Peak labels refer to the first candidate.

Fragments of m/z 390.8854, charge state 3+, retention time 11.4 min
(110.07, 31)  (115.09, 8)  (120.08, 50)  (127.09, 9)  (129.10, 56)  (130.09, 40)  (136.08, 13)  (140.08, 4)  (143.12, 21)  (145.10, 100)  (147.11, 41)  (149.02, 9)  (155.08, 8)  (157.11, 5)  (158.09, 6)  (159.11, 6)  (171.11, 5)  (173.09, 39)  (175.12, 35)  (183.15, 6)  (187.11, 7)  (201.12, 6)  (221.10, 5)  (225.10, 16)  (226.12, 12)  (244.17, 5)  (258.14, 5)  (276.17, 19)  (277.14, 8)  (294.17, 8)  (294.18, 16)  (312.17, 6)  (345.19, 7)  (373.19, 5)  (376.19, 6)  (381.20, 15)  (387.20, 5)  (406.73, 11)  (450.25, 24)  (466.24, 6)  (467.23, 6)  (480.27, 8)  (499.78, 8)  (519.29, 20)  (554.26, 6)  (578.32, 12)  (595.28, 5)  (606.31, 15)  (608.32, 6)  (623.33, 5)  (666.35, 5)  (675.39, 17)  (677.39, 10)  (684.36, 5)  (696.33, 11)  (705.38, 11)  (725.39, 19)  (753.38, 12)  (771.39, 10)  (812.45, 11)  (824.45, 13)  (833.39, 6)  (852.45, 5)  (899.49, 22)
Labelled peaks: 110.07 = imm. H | 120.08 = imm. F | 129.10 = y1-H2O | 130.09 = y1-NH3 | 143.12 = AV-CO internal | 145.10 = a2 | 147.11 = y1 | 155.08 = b2-H2O | 159.11 = VS-CO internal | 171.11 = AV internal | 173.09 = b2 | 187.11 = VS internal | 225.10 = SH internal | 226.12 = PGA internal | 244.17 = a3 | 258.14 = AVS internal | 294.17 = HR internal | 294.18 = y2 | 373.19 = PGAF internal | 381.20 = SHR internal | 406.73 = y7^2+ | 450.25 = y8^2+ | 480.27 = VSHR internal | 499.78 = y9^2+ | 519.29 = y5 | 675.39 = y6 | 812.45 = y7 | 899.49 = y8
Putative IDs:
#1 TAVSHRPGAFK | near certain
Modifications: none
Calculated monoisotopic mass: 1169.6305 Da
Intensity explained: 65%
Backbone bonds with an ion: 7 of 10
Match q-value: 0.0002
From protein: Myeloid-derived growth factor (Mydgf, Q9CPT4)
Position in protein: 139-149
Taxon: Mus musculus
Measured neutral mass: 1169.634 Da
Order taken from the database: T1-A2, P7-A9

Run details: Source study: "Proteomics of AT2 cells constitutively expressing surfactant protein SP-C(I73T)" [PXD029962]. The sample analysed here came from Mus musculus. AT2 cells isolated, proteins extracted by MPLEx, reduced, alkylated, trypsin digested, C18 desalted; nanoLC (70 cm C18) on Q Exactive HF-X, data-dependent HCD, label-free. Sample conditions: strain: C57BL/6J; material: isolated lung alveolar type 2 cells; genotype: wild type (WT/CreERT). Protease for the digest: trypsin. Note that fragmentation was by HCD.